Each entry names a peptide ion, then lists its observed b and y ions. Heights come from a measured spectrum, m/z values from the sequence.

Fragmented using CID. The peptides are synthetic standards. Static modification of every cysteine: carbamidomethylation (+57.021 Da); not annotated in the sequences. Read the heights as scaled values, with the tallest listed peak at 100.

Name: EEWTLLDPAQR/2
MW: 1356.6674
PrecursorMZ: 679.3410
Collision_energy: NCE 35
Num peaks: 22
259.092 3 b2+
303.178 2 y2+
350.193 1 y6++
374.215 2 y3+
406.735 1 y7++
445.172 7 b3+
457.259 1 y8++
471.267 68 y4+
546.219 8 b4+
550.298 14 y9++
586.294 100 y5+
659.304 40 b5+
699.378 94 y6+
772.388 46 b6+
812.462 23 y7+
887.415 30 b7+
913.510 22 y8+
984.467 1 b8+
1055.504 2 b9+
1099.589 7 y9+
1183.563 6 b10+
1228.632 1 y10+

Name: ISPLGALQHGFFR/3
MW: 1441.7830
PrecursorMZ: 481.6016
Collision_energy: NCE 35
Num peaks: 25
175.119 1 y1+
201.123 9 b2+
235.132 1 y3++
298.176 1 b3+
322.187 1 y2+
332.172 1 y5++
396.201 1 y6++
411.260 2 b4+
452.743 1 y7++
459.264 1 b9++
468.282 1 b5+
469.256 1 y3+
488.262 1 y8++
516.772 8 y9++
526.277 1 y4+
539.319 1 b6+
561.309 1 b11++
573.314 3 y10++
621.841 100 y11++
652.403 1 b7+
663.336 1 y5+
665.357 11 y12++
780.461 1 b8+
791.395 1 y6+
975.516 1 y8+

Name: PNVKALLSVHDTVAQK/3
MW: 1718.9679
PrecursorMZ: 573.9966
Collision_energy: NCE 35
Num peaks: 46
212.103 28 b2+
220.137 2 b4++
223.142 3 y4++
273.666 1 y5++
275.171 7 y2+
311.171 23 b3+
312.197 7 b6++
331.179 2 y6++
346.208 17 y3+
368.739 4 b7++
399.709 100 y7++
412.255 4 b8++
439.266 11 b4+
445.277 15 y4+
449.243 15 y8++
461.790 11 b9++
492.759 22 y9++
510.303 11 b5+
530.319 37 b10++
546.325 49 y5+
549.301 17 y10++
587.833 23 b11++
605.843 19 y11++
623.388 8 b6+
638.356 18 b12++
641.362 56 y12++
661.352 78 y6+
687.891 26 b13++
705.409 88 y13++
723.409 52 b14++
736.472 38 b7+
754.943 56 y14++
787.438 67 b15++
798.410 49 y7+
811.965 36 y15++
823.504 17 b8+
897.479 10 y8+
922.572 32 b9+
984.511 13 y9+
1059.631 1 b10+
1097.595 2 y10+
1210.679 1 y11+
1281.716 1 y12+
1374.774 1 b13+
1445.811 1 b14+
1573.870 1 b15+

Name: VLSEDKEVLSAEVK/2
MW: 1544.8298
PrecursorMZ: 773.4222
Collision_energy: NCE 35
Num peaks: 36
246.181 8 y2+
300.192 4 b3+
373.226 1 y7++
375.224 3 y3+
401.203 2 b7++
429.234 2 b4+
446.261 6 y4+
450.737 1 b8++
501.795 4 y9++
507.279 1 b9++
533.293 22 y5+
544.261 10 b5+
550.795 2 b10++
559.309 10 y10++
586.314 2 b11++
623.830 4 y11++
646.377 24 y6+
650.835 6 b12++
667.346 100 y12++
672.356 18 b6+
700.369 3 b13++
723.888 27 y13++
745.445 27 y7+
801.399 17 b7+
874.488 35 y8+
900.467 16 b8+
1002.583 26 y9+
1013.551 22 b9+
1100.583 8 b10+
1117.610 21 y10+
1171.620 6 b11+
1246.652 6 y11+
1300.663 27 b12+
1333.685 22 y12+
1399.731 10 b13+
1446.769 1 y13+

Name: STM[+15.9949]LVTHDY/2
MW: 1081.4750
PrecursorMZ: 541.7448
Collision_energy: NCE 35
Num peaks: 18
182.081 45 y1+
189.087 7 b2+
268.111 1 y4++
297.108 16 y2+
336.122 18 b3+
434.167 36 y3+
447.705 76 y7++
449.206 46 b4+
451.208 50 b8++
498.229 15 y8++
535.215 73 y4+
548.275 4 b5+
634.283 60 y5+
649.323 16 b6+
747.367 52 y6+
786.381 23 b7+
894.403 54 y7+
901.408 100 b8+

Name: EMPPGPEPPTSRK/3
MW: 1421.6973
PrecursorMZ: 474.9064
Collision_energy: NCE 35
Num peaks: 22
147.113 4 y1+
152.111 1 y2++
246.150 2 y4++
261.090 9 b2+
303.214 1 y2+
343.203 19 y6++
390.246 3 y3+
407.725 10 y7++
455.196 8 b4+
456.251 35 y8++
484.762 29 y9++
512.217 1 b5+
533.288 52 y10++
581.814 100 y11++
609.270 6 b6+
638.803 5 b12++
647.335 6 y12++
685.399 1 y6+
738.313 2 b7+
814.442 1 y7+
835.365 1 b8+
1120.498 1 b11+

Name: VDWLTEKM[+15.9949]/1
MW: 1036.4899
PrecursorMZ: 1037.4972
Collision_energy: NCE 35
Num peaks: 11
294.148 4 y2+
401.182 11 b3+
423.191 9 y3+
514.266 8 b4+
524.238 19 y4+
615.314 11 b5+
637.323 7 y5+
744.356 41 b6+
823.402 100 y6+
872.451 14 b7+
938.429 2 y7+

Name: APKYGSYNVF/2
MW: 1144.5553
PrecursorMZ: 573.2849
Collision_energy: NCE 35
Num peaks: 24
166.086 5 y1+
169.097 1 b2+
259.142 1 b5++
265.155 8 y2+
297.192 15 b3+
302.658 1 b6++
379.198 2 y3+
384.190 1 b7++
441.211 22 b8++
460.255 7 b4+
489.240 1 y8++
490.745 100 b9++
517.277 4 b5+
537.766 27 y9++
542.261 3 y4+
604.309 5 b6+
629.293 1 y5+
686.314 1 y6+
767.372 10 b7+
849.378 9 y7+
881.415 32 b8+
977.473 8 y8+
980.484 31 b9+
1074.526 1 y9+

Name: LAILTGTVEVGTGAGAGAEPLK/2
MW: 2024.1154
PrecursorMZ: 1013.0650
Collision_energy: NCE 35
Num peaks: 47
298.213 1 b3+
357.250 18 y3+
411.297 1 b4+
486.261 11 y11++
486.292 11 y4+
512.344 3 b5+
514.772 1 y12++
557.329 5 y5+
564.306 1 y13++
569.366 3 b6+
614.351 21 y6+
628.828 1 y14++
670.413 4 b7+
678.362 1 y15++
685.388 11 y7+
728.886 1 y16++
742.409 43 y8+
757.396 1 y17++
769.482 12 b8+
807.920 1 y18++
813.446 20 y9+
864.462 5 y19++
870.468 41 y10+
898.524 16 b9+
921.004 1 y20++
956.523 1 y21++
971.516 32 y11+
997.593 30 b10+
1028.537 100 y12+
1054.614 11 b11+
1127.605 36 y13+
1155.662 11 b12+
1212.683 5 b13+
1256.648 66 y14+
1283.721 17 b14+
1340.742 6 b15+
1355.717 14 y15+
1411.779 11 b16+
1456.764 6 y16+
1468.801 3 b17+
1513.786 14 y17+
1539.838 12 b18+
1614.833 8 y18+
1668.880 28 b19+
1727.917 1 y19+
1765.933 1 b20+
1879.017 4 b21+

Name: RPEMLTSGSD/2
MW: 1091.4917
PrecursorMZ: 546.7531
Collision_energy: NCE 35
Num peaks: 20
221.077 11 y2+
254.161 4 b2+
278.098 7 y3+
314.168 1 b5++
365.130 18 y4+
383.204 3 b3+
408.208 1 b7++
436.718 6 b8++
466.178 30 y5+
480.234 100 b9++
514.244 13 b4+
579.262 8 y6+
627.328 39 b5+
710.303 5 y7+
728.376 54 b6+
815.408 31 b7+
839.345 3 y8+
872.429 32 b8+
936.398 1 y9+
959.461 12 b9+

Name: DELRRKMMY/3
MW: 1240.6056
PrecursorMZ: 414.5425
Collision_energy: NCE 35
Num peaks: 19
182.081 18 y1+
245.077 2 b2+
257.635 1 b4++
286.632 1 y4++
313.122 2 y2+
335.685 1 b5++
358.161 1 b3+
364.683 1 y5++
399.733 31 b6++
442.733 1 y6++
444.162 1 y3+
465.253 7 b7++
499.275 17 y7++
514.262 1 b4+
530.773 100 b8++
563.797 4 y8++
572.257 1 y4+
670.363 1 b5+
728.358 1 y5+